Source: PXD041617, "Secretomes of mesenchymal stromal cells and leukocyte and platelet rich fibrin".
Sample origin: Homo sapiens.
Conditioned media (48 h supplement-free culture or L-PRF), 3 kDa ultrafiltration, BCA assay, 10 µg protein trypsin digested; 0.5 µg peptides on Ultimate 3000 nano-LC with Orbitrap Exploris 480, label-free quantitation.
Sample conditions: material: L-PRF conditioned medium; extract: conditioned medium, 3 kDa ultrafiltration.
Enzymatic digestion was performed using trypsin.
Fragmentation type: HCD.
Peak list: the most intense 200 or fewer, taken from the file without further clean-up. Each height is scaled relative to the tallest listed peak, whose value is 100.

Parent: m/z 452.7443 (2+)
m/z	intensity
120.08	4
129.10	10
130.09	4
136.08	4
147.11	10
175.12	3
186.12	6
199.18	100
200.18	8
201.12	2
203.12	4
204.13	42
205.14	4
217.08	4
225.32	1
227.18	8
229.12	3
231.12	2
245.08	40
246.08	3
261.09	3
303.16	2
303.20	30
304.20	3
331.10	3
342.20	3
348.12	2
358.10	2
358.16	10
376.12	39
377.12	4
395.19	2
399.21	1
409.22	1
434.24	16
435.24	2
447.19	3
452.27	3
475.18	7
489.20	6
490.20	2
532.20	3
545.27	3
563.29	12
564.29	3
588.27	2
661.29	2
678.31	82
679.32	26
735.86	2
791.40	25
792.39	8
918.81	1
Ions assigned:
147.11	y1
204.13	y2
303.20	y3
434.24	y4
563.29	y5
678.31	y6
791.40	y7
227.18	b2
342.20	b3
129.10	y1-H2O
130.09	y1-NH3
186.12	y2-H2O
545.27	y5-H2O
661.29	y6-NH3
199.18	a2
201.12	int. ID-CO
203.12	int. MV-CO
217.08	int. DE-CO
229.12	int. ID
231.12	int. MV
245.08	int. DE
261.09	int. EM
358.10	int. DEM-H2O
358.16	int. IDE
376.12	int. DEM
475.18	int. DEMV
489.20	int. IDEM
200.18	a2 isotope
205.14	y2 isotope
246.08	int. DE isotope
304.20	y3 isotope
377.12	int. DEM isotope
435.24	y4 isotope
490.20	int. IDEM isotope
564.29	y5 isotope
679.32	y6 isotope
792.39	y7 isotope
Putative IDs:
* LIDEMVGK 0.99
PTMs: none | Calculated monoisotopic mass: 903.4736 Da | Protein match: Protein XRP2 (RP2, O75695) | Position in protein: 253-260 | Precursor neutral mass: 903.474 Da | Residues whose order the peaks leave open: none